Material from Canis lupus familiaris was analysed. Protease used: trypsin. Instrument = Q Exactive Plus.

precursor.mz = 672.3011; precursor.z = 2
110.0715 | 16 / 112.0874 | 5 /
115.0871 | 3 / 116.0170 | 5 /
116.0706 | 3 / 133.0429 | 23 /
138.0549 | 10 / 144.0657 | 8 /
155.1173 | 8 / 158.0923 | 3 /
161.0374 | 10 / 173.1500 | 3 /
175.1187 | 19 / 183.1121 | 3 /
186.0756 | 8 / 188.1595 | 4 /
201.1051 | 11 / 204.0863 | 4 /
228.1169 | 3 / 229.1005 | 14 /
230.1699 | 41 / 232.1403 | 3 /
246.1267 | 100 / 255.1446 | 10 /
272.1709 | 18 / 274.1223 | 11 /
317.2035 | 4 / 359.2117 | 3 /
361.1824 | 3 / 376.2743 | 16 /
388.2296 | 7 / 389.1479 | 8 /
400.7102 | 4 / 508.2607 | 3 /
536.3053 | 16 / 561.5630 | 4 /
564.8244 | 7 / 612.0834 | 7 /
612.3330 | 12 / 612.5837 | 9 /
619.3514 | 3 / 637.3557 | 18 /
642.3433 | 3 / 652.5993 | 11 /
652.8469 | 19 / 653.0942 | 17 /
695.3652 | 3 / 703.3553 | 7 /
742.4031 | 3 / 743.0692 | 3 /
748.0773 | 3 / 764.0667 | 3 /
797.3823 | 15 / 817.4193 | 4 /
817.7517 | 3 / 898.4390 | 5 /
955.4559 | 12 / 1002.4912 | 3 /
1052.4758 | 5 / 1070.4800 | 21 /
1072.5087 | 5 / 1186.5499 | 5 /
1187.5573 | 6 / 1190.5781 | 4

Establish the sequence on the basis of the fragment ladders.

Precursor m/z = 672.3011, charge = 2+, neutral mass = 1342.588 Da.

y ions read from the C-terminal end; the starting point is water plus a proton (19.018):
y1 376.2743: +357.2565 = K(+229.16)
y2 536.3053: +160.0310 = C(+57.02)
y3 637.3557: +101.0504 = T
y4 797.3823: +160.0266 = C(+57.02)
y5 898.4390: +101.0567 = T
y6 955.4559: +57.0169 = G
y7 1070.4800: +115.0241 = D
What is left from the last y ion to MH+: 273.11 = tentatively C(+57.02) + L/I, or S + W, order unknown

The b series goes from the N-terminus, and its starting value is a proton (1.007):
b2 274.1223: +273.1150 = tentatively C(+57.02) + L/I, or S + W, order unknown
b3 389.1479: +115.0256 = D

That gives <273.1150>DGTC(+57.02)TC(+57.02)K(+229.16); these steps do not settle the rest.

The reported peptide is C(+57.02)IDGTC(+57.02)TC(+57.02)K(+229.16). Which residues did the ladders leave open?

C(+57.02)I accounts for the 273.1150 gap (calc. 273.115).
The peptide's calculated mass is 1342.588 Da.

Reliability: 0.99
Assignments:
y1	376.2743
y2	536.3053
y3	637.3557
y4	797.3823
y5	898.4390
y6	955.4559
y7	1070.4800
b2	274.1223
b3	389.1479
y3-H2O	619.3514
y7-H2O	1052.4758
a1	133.0429
a2	246.1267
cleaved tag	230.1699